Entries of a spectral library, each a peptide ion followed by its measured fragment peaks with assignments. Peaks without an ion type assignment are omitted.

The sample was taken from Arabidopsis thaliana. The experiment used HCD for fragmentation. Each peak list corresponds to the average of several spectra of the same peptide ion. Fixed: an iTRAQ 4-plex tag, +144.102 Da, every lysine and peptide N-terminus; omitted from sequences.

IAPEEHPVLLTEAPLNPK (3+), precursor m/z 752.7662
#1 m/z: 110.071, I: 5605, annotation: imm H
#2 m/z: 145.108, I: 3079, annotation: intact tag
#3 m/z: 169.133, I: 3506, annotation: int PV-CO
#4 m/z: 183.149, I: 1348, annotation: int PL-CO
#5 m/z: 197.128, I: 2615, annotation: int PV
#6 m/z: 211.144, I: 992, annotation: int PL
#7 m/z: 227.103, I: 602, annotation: int PE
#8 m/z: 235.118, I: 630, annotation: int HP
#9 m/z: 249.098, I: 533, annotation: int EH-H2O
#10 m/z: 258.193, I: 648, annotation: b1
#11 m/z: 267.109, I: 616, annotation: int EH
#12 m/z: 291.215, I: 4133, annotation: y1
#13 m/z: 302.136, I: 341, annotation: int TEA
#14 m/z: 310.212, I: 1259, annotation: int PVL
#15 m/z: 325.188, I: 753, annotation: int PLN
#16 m/z: 329.230, I: 1494, annotation: b2
#17 m/z: 356.145, I: 841, annotation: int PEE
#18 m/z: 370.257, I: 528, annotation: y2-H2O
#19 m/z: 388.268, I: 10000, annotation: y2
#20 m/z: 402.214, I: 579, annotation: b6-H2O^2+
#21 m/z: 411.217, I: 6982, annotation: b6^2+
#22 m/z: 427.180, I: 397, annotation: int APEE
#23 m/z: 459.743, I: 1489, annotation: b7^2+
#24 m/z: 484.299, I: 393, annotation: y3-H2O
#25 m/z: 485.283, I: 340, annotation: y3-NH3
#26 m/z: 493.203, I: 804, annotation: int PEEH
#27 m/z: 502.310, I: 820, annotation: y3
#28 m/z: 509.276, I: 1974, annotation: b8^2+
#29 m/z: 555.325, I: 1230, annotation: b4
#30 m/z: 565.817, I: 784, annotation: b9^2+
#31 m/z: 684.368, I: 4412, annotation: b5
#32 m/z: 712.446, I: 1141, annotation: y5
#33 m/z: 793.433, I: 802, annotation: a6
#34 m/z: 821.428, I: 1801, annotation: b6
Assignment confidence: 0.99